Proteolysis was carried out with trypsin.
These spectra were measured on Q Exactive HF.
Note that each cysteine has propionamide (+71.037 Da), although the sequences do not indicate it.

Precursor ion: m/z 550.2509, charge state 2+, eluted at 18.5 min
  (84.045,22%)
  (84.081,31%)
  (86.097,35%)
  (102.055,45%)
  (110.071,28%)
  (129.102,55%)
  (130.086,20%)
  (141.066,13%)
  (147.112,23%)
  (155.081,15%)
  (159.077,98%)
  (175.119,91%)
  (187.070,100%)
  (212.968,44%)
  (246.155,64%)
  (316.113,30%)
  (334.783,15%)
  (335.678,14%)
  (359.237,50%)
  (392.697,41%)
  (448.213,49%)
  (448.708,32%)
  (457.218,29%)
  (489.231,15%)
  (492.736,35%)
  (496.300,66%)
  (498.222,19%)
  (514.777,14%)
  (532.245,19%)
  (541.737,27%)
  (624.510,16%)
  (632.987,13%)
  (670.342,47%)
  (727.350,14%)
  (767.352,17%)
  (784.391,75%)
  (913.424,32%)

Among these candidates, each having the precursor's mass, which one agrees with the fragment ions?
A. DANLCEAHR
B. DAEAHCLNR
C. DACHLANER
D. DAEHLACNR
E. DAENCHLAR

Option E. Matched b and y ions per candidate: 5 for A, 8 for B, 5 for C, 8 for D and 13 for E.

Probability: 99%
Explained peaks: 175.119 (y1) | 246.155 (y2) | 359.237 (y3) | 496.300 (y4) | 670.342 (y5) | 335.678 (y5^2) | 784.391 (y6) | 392.697 (y6^2) | 913.424 (y7) | 457.218 (y7^2) | 492.736 (y8^2) | 187.070 (b2) | 316.113 (b3) | 767.352 (y6-NH3) | 448.213 (y7-H2O^2) | 448.708 (y7-NH3^2) | 159.077 (a2) | 541.737 (precursor-NH3^2) | 84.045 (imm E-H2O) | 86.097 (imm L/I) | 102.055 (imm E) | 110.071 (imm H)